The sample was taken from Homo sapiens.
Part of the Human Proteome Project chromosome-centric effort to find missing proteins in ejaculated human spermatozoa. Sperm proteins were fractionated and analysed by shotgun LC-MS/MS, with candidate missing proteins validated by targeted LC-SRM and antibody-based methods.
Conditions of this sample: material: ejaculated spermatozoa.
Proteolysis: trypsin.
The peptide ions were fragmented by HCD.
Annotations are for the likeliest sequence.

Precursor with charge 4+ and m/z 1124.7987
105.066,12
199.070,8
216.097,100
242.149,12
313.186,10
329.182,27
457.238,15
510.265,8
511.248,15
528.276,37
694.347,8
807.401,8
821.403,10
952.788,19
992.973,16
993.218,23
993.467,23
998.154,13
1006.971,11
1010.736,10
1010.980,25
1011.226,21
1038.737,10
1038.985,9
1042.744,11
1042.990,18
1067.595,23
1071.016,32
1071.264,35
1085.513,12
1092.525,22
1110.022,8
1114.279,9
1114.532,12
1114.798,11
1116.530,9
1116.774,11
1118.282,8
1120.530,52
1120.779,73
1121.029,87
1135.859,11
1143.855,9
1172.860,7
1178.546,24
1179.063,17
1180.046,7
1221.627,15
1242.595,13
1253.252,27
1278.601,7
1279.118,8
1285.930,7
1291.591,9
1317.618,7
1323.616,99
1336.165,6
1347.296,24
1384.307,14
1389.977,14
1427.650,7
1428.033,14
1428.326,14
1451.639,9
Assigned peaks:
- 1067.60: y9+
- 1085.51: y19++
- 1178.55: y21++ +GE
- 1242.60: y22++ +K
- 998.15: y27+++
- 1092.53: y29+++ +PW
- 1253.25: y33+++
- 1323.62: y35+++ +PN
- 1347.30: y36+++ +A
- 1389.98: y37+++ +Q
- 1042.74: y37++++
- 216.10: b2+ +SQ
- 329.18: b3+ +I
- 457.24: b4+ +Q
- 528.28: b5+ +A
- 1221.63: b11+
- 821.40: b14++ +PWH
- 1006.97: b18++
- 1071.02: b19++ +K
- 1143.86: b31+++
- 199.07: b2-NH3+
- 510.27: b5-H2O+
- 511.25: b5-NH3+
- 1291.59: b24-NH3++
- 1120.53: precursor-NH3++++
- 242.15: QI internal
- 313.19: IQA internal
- 694.35: PNPKQE internal
- 1042.99: y37++++ isotope
- 1120.78: precursor-NH3++++ isotope
- 1121.03: precursor-NH3++++ 2nd isotope
Call: SQIQAPNPKQEPWHGENAKGESGQSTNREQDLLSHEQKGR - 90%
Formula: C187H295N63O67; Monoisotopic mass: 4495.1613 Da; Precursor mass error: +1.0 ppm; Matched intensity: 67%; From protein: Semenogelin-1 (SEMG1, P04279); Protein's organism: Homo sapiens